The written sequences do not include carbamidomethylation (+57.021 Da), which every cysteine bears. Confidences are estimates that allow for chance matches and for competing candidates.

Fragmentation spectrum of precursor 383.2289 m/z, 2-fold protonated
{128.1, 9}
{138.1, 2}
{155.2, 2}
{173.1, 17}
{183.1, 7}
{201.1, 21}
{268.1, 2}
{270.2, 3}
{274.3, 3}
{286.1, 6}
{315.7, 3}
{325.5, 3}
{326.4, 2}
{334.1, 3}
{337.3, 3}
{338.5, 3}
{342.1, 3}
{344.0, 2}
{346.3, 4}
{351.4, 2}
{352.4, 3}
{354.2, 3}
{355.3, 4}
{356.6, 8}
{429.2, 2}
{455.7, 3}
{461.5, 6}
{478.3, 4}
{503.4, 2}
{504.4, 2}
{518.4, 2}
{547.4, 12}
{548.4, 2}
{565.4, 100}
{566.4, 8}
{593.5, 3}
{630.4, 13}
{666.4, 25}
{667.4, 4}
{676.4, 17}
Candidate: VTIAYAK (45%); alternatively none of these (55%)
Assignments: 173.1 is a2+, 183.1 is b2-H2O+, 201.1 is b2+, 286.1 is a3+, 547.4 is y5-H2O+, 565.4 is y5+, 566.4 is y5+ M+1, 666.4 is y6+, 667.4 is y6+ M+1

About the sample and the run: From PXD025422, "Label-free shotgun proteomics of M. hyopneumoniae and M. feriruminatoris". The study covers Mesomycoplasma hyopneumoniae 232 and Mycoplasma feriruminatoris. The sample: strain: 232; material: cells; medium: Hayflick medium without glucose with 0.5% sodium pyruvate; time: 48 h growth. Protein cleavage by trypsin. Run on LTQ Orbitrap Velos, fragmented with CID. The fragment scans are low resolution (about ±0.5 m/z).